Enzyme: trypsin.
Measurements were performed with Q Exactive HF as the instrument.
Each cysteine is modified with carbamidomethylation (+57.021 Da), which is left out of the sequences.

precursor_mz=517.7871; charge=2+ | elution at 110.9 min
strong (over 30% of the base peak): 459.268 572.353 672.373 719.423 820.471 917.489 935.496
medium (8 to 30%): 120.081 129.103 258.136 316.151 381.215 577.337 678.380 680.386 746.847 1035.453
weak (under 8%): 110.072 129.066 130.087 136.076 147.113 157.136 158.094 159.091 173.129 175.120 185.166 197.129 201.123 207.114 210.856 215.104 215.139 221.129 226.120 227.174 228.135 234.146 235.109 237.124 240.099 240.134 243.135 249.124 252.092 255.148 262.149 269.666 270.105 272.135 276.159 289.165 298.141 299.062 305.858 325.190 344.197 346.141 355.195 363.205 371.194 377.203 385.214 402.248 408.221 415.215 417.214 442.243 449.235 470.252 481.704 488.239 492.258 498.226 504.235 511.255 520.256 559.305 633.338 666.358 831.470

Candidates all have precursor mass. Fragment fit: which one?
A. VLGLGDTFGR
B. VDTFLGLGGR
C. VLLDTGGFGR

Best fit: B
The b and y ions that match come to 3 for A, 10 for B and 2 for C.

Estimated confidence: 0.99
Peak assignments: 175.12 y1, 289.17 y3, 402.25 y4, 459.27 y5, 572.35 y6, 719.42 y7, 820.47 y8, 935.50 y9, 215.10 b2, 316.15 b3, 158.09 y1-NH3, 272.14 y3-NH3, 442.24 y5-NH3, 917.49 y9-H2O, 298.14 b3-H2O, 221.13 int(TF-CO), 228.14 int(GLG), 249.12 int(TF), 120.08 F immonium